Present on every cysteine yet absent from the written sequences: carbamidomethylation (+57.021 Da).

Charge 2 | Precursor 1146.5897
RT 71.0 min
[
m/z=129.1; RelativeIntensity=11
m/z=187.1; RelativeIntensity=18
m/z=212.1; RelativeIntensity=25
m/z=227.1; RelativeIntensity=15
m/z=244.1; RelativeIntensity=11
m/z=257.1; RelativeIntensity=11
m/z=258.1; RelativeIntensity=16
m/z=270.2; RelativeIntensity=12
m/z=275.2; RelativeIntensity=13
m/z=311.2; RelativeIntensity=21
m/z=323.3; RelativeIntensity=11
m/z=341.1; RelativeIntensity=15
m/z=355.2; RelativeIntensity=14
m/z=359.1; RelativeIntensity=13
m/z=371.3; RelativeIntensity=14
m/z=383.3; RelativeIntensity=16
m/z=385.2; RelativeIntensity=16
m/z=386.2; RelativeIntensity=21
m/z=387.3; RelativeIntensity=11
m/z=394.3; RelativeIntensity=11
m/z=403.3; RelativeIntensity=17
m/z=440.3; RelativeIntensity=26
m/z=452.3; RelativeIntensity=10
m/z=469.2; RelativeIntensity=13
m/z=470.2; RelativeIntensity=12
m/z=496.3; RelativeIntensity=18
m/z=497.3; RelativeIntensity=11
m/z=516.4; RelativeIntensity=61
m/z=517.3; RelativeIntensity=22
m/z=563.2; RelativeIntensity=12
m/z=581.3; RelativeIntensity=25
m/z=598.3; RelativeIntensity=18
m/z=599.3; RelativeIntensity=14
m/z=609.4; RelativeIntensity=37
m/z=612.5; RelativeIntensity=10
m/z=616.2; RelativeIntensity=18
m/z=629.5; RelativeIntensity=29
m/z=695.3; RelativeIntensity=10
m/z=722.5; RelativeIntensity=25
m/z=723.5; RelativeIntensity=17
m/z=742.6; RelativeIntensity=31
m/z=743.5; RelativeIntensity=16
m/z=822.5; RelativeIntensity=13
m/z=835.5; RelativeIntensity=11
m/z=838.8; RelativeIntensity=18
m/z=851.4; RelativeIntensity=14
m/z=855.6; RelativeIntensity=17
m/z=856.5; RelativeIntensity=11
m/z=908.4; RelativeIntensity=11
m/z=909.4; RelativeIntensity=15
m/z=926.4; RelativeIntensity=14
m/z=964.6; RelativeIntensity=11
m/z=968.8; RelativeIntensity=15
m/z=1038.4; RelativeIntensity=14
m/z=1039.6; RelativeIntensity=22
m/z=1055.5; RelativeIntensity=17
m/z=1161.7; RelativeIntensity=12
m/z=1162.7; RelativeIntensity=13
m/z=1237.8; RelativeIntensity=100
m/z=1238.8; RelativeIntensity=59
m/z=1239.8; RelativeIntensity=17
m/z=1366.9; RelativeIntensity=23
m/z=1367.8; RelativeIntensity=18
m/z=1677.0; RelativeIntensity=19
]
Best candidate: GEGDQEPNVEPGDIILILQQK
Conf.: 99%
Modifications: none
Elemental formula: C99H162N26O36
Intensity explained: 59%
Bonds covered: 13 of 20
From protein: Uncharacterized protein (A0A913Y5M1)
Neutral mass: 2291.165 Da
Stretches of unproven order: G1-E2, Q5-E6, P7-V9, P11-D13, Q20-K21
Marked peaks:
mz,ion
187.1,b(2)
244.1,b(3)
257.1,y(2)-H2O
258.1,y(2)-NH3
275.2,y(2)
341.1,b(4)-H2O
359.1,b(4)
385.2,y(3)-H2O
386.2,y(3)-NH3
403.3,y(3)
469.2,b(5)-H2O
516.4,y(4)
517.3,y(4) 13C
598.3,b(6)-H2O
612.5,y(5)-NH3
616.2,b(6)
629.5,y(5)
695.3,b(7)-H2O
742.6,y(6)
743.5,y(6) 13C
855.6,y(7)
856.5,y(7) 13C
908.4,b(9)-H2O
909.4,b(9)-NH3
926.4,b(9)
968.8,y(8)
1038.4,b(10)-NH3
1055.5,b(10)
1237.8,y(11)
1238.8,y(11) 13C
1366.9,y(12)
1367.8,y(12) 13C
1677.0,y(15)

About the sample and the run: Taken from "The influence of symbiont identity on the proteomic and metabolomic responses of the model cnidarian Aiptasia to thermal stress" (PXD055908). organism=Exaiptasia diaphana. Experimental condition: material: host tissue fraction (symbionts removed). Enzyme used for proteolysis: trypsin. Mass spectrometer Orbitrap Fusion Lumos, fragmentation HCD. The fragment scans are low resolution (about ±0.5 m/z).